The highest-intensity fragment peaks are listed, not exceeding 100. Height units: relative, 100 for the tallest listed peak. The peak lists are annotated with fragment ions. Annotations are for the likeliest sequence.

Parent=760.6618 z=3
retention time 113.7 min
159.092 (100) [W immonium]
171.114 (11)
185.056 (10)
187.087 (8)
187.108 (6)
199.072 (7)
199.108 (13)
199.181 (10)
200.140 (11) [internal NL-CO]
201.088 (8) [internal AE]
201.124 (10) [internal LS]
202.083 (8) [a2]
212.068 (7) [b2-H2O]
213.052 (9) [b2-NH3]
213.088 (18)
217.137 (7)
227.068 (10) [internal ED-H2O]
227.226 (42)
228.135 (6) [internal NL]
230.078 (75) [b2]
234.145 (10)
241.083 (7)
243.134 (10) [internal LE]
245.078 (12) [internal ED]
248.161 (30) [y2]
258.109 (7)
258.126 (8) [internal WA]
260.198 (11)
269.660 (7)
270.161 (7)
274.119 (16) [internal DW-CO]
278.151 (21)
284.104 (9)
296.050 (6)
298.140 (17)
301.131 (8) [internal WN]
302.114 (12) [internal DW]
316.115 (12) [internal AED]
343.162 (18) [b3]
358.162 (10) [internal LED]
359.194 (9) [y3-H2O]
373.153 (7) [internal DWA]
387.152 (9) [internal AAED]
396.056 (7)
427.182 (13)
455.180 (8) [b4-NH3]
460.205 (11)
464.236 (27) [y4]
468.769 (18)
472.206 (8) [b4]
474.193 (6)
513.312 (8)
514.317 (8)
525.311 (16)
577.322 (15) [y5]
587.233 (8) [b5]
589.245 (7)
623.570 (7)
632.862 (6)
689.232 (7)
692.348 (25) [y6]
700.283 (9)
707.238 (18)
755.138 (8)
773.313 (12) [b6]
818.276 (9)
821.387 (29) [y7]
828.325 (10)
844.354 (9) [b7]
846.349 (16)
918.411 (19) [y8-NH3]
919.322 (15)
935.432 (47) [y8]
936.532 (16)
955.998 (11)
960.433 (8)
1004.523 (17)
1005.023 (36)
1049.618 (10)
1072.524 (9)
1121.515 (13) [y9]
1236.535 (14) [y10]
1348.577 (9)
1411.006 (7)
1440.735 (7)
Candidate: DNLEDWAAEDWNEDLSETK [0.99]
Theoretical neutral mass: 2278.9502 Da
Source protein: Ubiquitin-associated protein 2b isoform X1 (ubap2b, A0AC58G7Y7)
Protein positions: 216-234
Precursor neutral mass: 2278.964 Da
Residues the ladder does not order: D1-N2, A8-E9, S16-E17, T18-K19

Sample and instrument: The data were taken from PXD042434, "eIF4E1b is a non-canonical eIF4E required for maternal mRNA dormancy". Organism of origin: Danio rerio. Digestion enzyme: trypsin. Which fragmentation method? HCD.